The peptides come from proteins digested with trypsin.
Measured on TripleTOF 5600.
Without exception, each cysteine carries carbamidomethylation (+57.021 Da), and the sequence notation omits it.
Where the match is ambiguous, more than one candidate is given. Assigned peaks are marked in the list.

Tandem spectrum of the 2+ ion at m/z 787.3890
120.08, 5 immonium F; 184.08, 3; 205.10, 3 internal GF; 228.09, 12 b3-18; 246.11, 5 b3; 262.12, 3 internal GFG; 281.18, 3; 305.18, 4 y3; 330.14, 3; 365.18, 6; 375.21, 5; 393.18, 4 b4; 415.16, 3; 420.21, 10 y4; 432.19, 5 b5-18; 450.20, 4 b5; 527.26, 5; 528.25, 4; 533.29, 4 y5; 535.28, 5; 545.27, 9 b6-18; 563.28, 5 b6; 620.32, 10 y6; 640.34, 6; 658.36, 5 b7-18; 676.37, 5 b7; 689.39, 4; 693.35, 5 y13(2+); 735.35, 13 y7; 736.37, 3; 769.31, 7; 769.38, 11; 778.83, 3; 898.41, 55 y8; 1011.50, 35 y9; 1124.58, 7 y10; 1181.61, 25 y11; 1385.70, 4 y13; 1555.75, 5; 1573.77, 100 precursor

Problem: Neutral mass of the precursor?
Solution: The value is 1572.763 Da, the product of (m/z − 1.00728) and 2.

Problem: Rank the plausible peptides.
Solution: STGFGLIYDSIDSAK, almost certain, 99%